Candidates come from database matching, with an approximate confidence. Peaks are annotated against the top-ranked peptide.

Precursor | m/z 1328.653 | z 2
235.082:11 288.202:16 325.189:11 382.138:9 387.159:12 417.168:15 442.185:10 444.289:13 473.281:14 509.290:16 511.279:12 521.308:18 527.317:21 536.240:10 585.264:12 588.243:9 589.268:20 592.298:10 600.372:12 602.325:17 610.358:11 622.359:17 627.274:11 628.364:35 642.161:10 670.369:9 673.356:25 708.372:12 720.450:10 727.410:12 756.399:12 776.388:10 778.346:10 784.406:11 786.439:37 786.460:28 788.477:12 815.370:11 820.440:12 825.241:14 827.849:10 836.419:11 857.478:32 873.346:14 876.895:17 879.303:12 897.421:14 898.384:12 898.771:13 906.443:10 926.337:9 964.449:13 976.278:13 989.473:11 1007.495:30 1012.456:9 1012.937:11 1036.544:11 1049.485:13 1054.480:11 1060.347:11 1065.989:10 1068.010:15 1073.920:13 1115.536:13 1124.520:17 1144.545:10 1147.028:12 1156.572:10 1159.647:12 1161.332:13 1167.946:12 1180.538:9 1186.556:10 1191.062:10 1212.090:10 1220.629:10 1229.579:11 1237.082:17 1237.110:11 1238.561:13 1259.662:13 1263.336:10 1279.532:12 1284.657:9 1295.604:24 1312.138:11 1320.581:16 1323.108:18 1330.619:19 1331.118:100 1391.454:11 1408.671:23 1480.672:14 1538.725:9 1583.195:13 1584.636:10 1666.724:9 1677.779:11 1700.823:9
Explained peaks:
* 288.202 = y2
* 473.281 = y4
* 602.325 = y5
* 673.356 = y6
* 786.439 = y7
* 857.478 = y8
* 527.317 = b6
* 628.364 = b7
* 906.443 = b9
* 1007.495 = b10
* 610.358 = b7-18
* 989.473 = b10-18
* 600.372 = a7
ID: ALGVSVTDYTFEDC(cam)QLALAEGQLR
ID confidence: 90%
Chemical formula: C115H182N30O40S; Calculated monoisotopic mass: 2655.2850 Da; Explained intensity: 19%; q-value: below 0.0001; Protein match: Lysophosphatidylcholine acyltransferase 1 (Lpcat1, Q3TFD2); Position in protein: 301-324; Protein's organism: Mus musculus; Precursor neutral mass: 2655.291 Da; Residues whose order the peaks leave open: A1-V6, D8-Y9, F11-L16, G21-Q22, L23-R24

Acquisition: This one is from Mus musculus. The sample: material: spleen macrophages; health: beta-thalassemia; genotype: Hbbth3/+ (heterozygous beta1/beta2 globin deletion). Protease for the digest: trypsin. Instrument of acquisition: timsTOF Pro 2.